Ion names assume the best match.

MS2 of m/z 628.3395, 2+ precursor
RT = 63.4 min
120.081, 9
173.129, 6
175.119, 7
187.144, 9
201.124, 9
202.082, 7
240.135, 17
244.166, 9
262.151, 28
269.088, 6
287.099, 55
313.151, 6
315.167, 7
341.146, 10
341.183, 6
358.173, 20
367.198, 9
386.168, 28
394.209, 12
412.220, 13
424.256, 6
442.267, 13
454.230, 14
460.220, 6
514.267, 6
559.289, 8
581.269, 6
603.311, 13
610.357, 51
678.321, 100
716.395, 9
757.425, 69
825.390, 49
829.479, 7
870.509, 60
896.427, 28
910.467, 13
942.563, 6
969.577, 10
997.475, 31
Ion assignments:
- y2, 244.166
- y4, 442.267
- y6, 610.357
- y7, 757.425
- y8, 870.509
- y9, 969.577
- b3, 287.099
- b4, 386.168
- y4-H2O, 424.256
- b3-H2O, 269.088
- a4, 358.173
- internal-PAPT, 367.198
- imm(F), 120.081
Peptide call: DGNVIFPAPTPK, 99%
Mods: none
Formula: C58H90N14O17
Error: +2.9 ppm
Matched intensity: 44%
Backbone bonds with an ion: 6 of 11
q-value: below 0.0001
From protein: NAD(P) transhydrogenase, mitochondrial (LOC100766566, A0A8C2MVI4)
Residues: 431-442
Organism: Cricetulus griseus
Probably co-isolated: GTVTAFPGFDSR/2 at m/z 627.81, with y1 175.119, y2 262.151, y5 581.269, y6 678.321, y7 825.390, y8 896.427, y9 997.475

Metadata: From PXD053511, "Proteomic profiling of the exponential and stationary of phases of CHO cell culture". Taxon: Cricetulus griseus. Conditions of this sample: strain: CHO-K1GS (non-antibody producing); material: cell pellet; medium: CD FortiCHO with 4 mM L-glutamine; treatment: cycloheximide before harvest; dose: 100 µg/ml for 5 min; time: 96 h (exponential phase). The digestion used trypsin. MS2 spectra: HCD, acquired on Orbitrap Eclipse.